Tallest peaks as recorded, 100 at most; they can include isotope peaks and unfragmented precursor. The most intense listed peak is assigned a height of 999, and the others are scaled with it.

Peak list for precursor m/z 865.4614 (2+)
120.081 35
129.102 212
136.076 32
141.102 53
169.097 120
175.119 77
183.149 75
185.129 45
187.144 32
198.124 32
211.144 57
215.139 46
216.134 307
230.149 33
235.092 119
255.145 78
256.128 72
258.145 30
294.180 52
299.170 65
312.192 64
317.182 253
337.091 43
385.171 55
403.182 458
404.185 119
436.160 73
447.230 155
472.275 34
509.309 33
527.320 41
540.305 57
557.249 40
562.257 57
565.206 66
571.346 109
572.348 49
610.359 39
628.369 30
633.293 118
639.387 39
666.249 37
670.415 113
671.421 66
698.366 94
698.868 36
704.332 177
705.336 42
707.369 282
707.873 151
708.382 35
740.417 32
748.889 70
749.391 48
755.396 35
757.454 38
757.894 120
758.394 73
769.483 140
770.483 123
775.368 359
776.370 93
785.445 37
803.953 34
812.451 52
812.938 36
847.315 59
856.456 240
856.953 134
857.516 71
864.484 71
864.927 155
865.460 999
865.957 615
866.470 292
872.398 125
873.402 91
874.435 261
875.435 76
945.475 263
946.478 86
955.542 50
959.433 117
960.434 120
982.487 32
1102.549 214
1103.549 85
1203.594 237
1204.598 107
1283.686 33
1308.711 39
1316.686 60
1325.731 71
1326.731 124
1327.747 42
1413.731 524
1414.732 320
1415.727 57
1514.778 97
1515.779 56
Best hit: no confident match
Precursor neutral mass: 1728.908 Da

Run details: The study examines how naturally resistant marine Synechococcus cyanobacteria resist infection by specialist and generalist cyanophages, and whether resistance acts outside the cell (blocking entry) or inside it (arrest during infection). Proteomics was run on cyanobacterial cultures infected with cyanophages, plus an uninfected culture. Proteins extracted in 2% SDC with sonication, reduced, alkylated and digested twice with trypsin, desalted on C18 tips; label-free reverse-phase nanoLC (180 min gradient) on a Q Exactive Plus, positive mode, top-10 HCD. Enzymatic digestion was performed using trypsin. How were the ions fragmented? By HCD.